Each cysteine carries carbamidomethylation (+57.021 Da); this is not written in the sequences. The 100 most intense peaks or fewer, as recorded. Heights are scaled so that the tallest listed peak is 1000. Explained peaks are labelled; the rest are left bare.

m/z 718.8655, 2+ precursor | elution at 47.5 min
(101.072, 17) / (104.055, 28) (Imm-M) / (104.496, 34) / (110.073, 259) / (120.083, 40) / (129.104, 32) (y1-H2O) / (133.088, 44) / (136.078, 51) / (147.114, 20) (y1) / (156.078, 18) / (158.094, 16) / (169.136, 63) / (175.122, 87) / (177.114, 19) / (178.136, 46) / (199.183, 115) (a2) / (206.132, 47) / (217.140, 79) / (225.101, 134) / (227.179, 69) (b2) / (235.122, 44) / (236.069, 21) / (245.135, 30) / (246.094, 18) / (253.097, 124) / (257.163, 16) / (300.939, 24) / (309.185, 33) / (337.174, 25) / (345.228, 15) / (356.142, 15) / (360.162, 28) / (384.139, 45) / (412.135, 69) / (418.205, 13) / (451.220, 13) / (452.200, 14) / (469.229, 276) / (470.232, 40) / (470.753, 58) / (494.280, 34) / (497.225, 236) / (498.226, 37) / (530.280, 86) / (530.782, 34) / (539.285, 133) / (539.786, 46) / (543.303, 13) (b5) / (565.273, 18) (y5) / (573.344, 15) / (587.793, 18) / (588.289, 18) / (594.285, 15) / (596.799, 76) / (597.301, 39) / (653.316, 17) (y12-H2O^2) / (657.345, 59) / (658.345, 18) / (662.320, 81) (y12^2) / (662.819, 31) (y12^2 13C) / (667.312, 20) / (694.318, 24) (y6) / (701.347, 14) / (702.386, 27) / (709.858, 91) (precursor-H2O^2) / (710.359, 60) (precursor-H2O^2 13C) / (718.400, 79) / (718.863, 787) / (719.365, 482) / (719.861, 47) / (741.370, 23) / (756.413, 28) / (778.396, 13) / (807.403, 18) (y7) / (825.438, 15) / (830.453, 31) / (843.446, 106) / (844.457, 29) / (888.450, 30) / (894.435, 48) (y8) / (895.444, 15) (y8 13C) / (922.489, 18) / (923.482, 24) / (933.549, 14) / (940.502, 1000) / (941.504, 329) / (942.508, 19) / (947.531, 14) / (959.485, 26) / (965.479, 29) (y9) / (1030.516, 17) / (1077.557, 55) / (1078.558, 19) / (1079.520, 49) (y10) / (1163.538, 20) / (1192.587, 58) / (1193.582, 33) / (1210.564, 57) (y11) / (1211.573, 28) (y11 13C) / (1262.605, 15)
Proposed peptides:
* LIMNASIEMEGTK - 90%
Mods: none | Calculated monoisotopic mass: 1435.7051 Da | Precursor error: +7.9 ppm | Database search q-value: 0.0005

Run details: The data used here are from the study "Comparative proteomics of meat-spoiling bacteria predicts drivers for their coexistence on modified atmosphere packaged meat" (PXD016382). Conditions of this sample: material: bacterial cells; medium: meat simulation medium; time: exponential growth phase. For digestion, trypsin was used. The instrument in this experiment was Q Exactive HF-X; ions were fragmented by HCD.